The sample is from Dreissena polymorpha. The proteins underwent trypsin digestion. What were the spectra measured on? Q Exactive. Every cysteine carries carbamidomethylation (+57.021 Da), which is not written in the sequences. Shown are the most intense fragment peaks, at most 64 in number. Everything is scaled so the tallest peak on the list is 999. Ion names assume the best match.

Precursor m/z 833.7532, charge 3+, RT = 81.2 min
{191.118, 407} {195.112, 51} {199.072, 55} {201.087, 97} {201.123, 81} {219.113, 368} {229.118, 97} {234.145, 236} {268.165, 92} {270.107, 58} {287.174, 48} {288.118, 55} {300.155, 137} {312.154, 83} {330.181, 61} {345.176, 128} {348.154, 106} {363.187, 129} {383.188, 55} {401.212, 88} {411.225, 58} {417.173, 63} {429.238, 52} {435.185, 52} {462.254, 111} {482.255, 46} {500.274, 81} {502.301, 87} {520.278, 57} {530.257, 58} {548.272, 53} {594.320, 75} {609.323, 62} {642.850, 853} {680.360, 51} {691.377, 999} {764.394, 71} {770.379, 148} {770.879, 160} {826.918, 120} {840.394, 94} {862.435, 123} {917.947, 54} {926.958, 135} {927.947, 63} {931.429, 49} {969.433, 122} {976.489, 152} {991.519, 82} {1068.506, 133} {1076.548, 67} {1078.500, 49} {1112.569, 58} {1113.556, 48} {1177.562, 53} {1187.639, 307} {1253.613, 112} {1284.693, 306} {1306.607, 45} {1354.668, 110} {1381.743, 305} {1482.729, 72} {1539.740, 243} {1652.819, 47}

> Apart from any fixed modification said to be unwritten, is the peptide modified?
No, there is none to report.

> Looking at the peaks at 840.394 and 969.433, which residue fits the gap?
Difference 129.039, in line with glutamate (E) (residue mass 129.043).

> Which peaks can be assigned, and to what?
234.15 = y2 | 363.19 = y3 | 462.25 = y4 | 609.32 = y5 | 680.36 = y6 | 840.39 = y7 | 969.43 = y8 | 1068.51 = y9 | 1253.61 = y11 | 1354.67 = y12 | 1482.73 = y14 | 1539.74 = y15 | 770.38 = y15++ | 1652.82 = y16 | 826.92 = y16++ | 862.44 = y17++ | 926.96 = y18++ | 976.49 = y19++ | 1076.55 = y21++ | 219.11 = b2 | 348.15 = b3 | 435.19 = b4 | 548.27 = b5 | 345.18 = y3-H2O | 917.95 = y18-H2O++ | 417.17 = b4-H2O | 530.26 = b5-H2O | 191.12 = a2 | 520.28 = a5 | 201.09 = internal AE | 201.12 = internal SL | 229.12 = internal VE | 270.11 = internal AES-H2O | 288.12 = internal AES | 300.16 = internal VEA | 770.88 = y15++ isotope

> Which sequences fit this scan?
  FAESLVEAIGGATGKVECAFVESK 99%
Likely also present: ATIPPPVNIFDEVVR (2+), giving 502.30 = y4 | 764.39 = y6 | 991.52 = y8 | 1187.64 = y10 | 1284.69 = y11 | 1381.74 = y12